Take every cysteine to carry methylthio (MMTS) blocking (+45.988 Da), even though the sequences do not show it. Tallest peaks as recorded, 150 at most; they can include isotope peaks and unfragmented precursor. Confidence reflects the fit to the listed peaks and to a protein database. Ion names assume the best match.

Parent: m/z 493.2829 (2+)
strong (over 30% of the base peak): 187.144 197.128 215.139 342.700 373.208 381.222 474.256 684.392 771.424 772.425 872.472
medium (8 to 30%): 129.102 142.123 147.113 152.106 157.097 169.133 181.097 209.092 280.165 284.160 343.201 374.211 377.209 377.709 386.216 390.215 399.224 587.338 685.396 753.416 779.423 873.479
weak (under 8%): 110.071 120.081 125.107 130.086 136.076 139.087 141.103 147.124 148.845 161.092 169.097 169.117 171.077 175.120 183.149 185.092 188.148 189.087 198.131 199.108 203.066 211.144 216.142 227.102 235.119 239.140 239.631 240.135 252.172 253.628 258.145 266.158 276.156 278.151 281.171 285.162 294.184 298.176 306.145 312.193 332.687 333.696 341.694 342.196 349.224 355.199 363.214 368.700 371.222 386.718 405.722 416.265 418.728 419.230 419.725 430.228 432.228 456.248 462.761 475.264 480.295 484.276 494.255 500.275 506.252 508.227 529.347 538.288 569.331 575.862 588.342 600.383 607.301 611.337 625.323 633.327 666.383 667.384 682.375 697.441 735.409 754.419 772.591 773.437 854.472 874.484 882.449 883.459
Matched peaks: y_1 +K 147.11, y_2 +E 276.16, y_3 +P 373.21, y_4 +T 474.26, y_5 +L 587.34, y_6 +P 684.39, y_6++ 342.70, y_7 +S 771.42, y_7++ 386.22, y_8 +T 872.47, b_2 +LT 215.14, b_4 +SP 399.22, y_1-H2O 129.10, y_1-NH3 130.09, y_2-H2O 258.15, y_3-H2O 355.20, y_4-H2O 456.25, y_5-H2O 569.33, y_6-H2O 666.38, y_6-H2O++ 333.70, y_7-H2O 753.42, y_7-H2O++ 377.21, b_2-H2O 197.13, b_3-H2O 284.16, a_2 187.14, precursor-H2O++ 484.28, internal SP-CO 157.10, internal TS-CO 161.09, internal TS-H2O 171.08, internal TP-H2O 181.10, internal PL-CO 183.15, internal SP 185.09, internal TS 189.09, internal TP 199.11, internal PE-H2O 209.09, internal PL 211.14, internal PE 227.10, internal SPL-H2O 280.17, internal SPL 298.18, internal PLT 312.19, internal PLTPE 538.29, a_2 isotope 188.15, b_2-H2O isotope 198.13, b_2 isotope 216.14, internal SPL-H2O isotope 281.17, b_3-H2O isotope 285.16, y_6++ isotope 343.20, y_3 isotope 374.21, y_7-H2O++ isotope 377.71, y_7++ isotope 386.72, y_5 isotope 588.34, y_6-H2O isotope 667.38, y_6 isotope 685.40, y_7-H2O isotope 754.42, y_7 isotope 772.43, y_8 isotope 873.48, y_8 2nd isotope 874.48
ID: LTSPLTPEK
Reliability: confident, 99%
PTMs: none | Molecular formula: C44H76N10O15 | Calculated monoisotopic mass: 984.5492 Da | Error: +2.1 ppm | Intensity explained: 76% | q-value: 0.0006 | Organism: Rattus norvegicus | Neutral mass: 984.551 Da

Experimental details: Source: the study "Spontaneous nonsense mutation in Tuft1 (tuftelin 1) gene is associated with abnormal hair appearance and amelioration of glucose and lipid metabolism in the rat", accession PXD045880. The sample derives from Rattus norvegicus. Experimental condition: strain: BXH6 recombinant inbred; material: liver; genotype: wild type. Proteolytic enzyme: trypsin. How were the spectra acquired? On Orbitrap Exploris 480, using HCD.